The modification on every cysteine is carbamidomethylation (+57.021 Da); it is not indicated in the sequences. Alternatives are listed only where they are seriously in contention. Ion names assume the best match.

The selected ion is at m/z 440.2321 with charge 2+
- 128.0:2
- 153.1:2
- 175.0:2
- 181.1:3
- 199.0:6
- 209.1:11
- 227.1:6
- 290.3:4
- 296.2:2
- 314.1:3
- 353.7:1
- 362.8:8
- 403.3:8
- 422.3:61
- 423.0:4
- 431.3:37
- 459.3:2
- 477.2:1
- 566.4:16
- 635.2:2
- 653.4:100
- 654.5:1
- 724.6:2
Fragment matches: 209.1 -> b2-18 | 227.1 -> b2 | 290.3 -> y2 | 296.2 -> b3-18 | 314.1 -> b3 | 362.8 -> y6^2 | 403.3 -> y3 | 431.3 -> precursor-18^2 | 459.3 -> b4-18 | 477.2 -> b4 | 566.4 -> y4 | 653.4 -> y5 | 654.5 -> y5 13C | 724.6 -> y6
ID: (+42.01)-LASYLDR
How sure: 0.85
Close rivals: n/a
Formula: C39H62N10O13
Calculated mass: 878.4498 Da
Bonds covered: 5 of 6
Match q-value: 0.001
From protein: Keratin, type I cytoskeletal 18 (KRT18, P05783)
Protein's organism: Homo sapiens
Neutral mass: 878.450 Da
Residues whose order the peaks leave open: D6-R7

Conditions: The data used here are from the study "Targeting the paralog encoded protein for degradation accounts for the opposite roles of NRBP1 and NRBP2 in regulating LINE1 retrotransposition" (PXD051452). Taxon: Homo sapiens. Sample conditions: strain: MCF-7; material: cells; extract: immunoprecipitate, in-gel trypsin digest. Proteolysis: trypsin. Expect fragment mass errors of up to 0.5 m/z.